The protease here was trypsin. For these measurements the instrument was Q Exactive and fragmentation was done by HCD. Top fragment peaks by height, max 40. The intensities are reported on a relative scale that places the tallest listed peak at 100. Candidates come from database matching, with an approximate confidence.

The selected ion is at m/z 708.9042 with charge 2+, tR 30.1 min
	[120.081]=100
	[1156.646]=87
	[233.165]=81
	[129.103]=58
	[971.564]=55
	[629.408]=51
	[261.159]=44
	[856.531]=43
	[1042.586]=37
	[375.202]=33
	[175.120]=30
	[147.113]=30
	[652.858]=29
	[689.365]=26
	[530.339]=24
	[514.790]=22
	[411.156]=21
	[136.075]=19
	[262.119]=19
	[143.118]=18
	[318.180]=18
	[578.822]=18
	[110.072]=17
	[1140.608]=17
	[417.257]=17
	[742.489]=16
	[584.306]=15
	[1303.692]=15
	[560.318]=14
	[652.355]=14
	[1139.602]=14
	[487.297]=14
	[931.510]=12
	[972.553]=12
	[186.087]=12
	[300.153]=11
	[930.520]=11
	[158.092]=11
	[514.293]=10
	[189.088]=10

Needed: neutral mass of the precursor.
Multiplying (m/z − 1.00728) by 2 gives a neutral mass of 1415.794 Da.

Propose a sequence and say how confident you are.
IFNADNIVLNKR
Certainty: 99%

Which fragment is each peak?
y1 175.120; y3 417.257; y4 530.339; y5 629.408; y6 742.489; y7 856.531; y8 971.564; y9 1042.586; y10 1156.646; y10^2 578.822; y11 1303.692; y11^2 652.355; b2 261.159; b3 375.202; y1-NH3 158.092; y10-NH3 1139.602; a2 233.165; NA internal 186.087; FN internal 262.119; immonium F 120.081; y10-NH3 isotope 1140.608

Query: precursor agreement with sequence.
Computed m/z 708.9015, giving +3.8 ppm error.